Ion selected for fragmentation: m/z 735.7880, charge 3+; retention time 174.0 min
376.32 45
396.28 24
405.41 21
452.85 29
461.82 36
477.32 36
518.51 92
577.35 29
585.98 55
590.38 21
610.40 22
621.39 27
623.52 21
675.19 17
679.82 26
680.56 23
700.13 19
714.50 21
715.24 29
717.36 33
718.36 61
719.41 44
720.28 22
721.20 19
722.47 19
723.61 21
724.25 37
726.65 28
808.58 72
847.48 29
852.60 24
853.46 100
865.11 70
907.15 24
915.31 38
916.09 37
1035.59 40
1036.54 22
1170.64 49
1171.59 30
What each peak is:
  376.32 y1 +K(tmt)
  477.32 y2 +T
  590.38 y3 +L
  719.41 y4 +E
  847.48 y5 +Q
  1170.64 y8 +PLL
  585.98 y8 2+
  405.41 b5 2+
  461.82 b6 2+ +I
  1035.59 b7 +I
  518.51 b7 2+
  623.52 b9 2+ +PL
  679.82 b10 2+ +L
  808.58 b12 2+ +QE
  865.11 b13 2+ +L
  915.31 b14 2+ +T
  720.28 y4 isotope
  1036.54 b7 isotope
  1171.59 y8 isotope
Candidate peptides:
  (tmt)-MPLHTIIPLLQELTK(tmt) (prob. 99%)
Mods: a TMT 6/10/11-plex tag on the N-terminus and a TMT 6/10/11-plex tag on K15; Elemental formula: C97[13C]8H179N21[15N]2O25S; Matched intensity: 55%; Source protein: WD repeat-containing protein 43 (WDR43, Q15061); Order taken from the database: M1-T5, P8-L9

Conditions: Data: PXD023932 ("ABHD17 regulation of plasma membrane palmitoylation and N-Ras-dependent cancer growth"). Source organism: Homo sapiens. Sample details: strain: OCI-AML3; material: cells. Digestion enzyme: trypsin. Fragmented using CID. Fragments were measured at unit resolution, so match them within 0.5 m/z.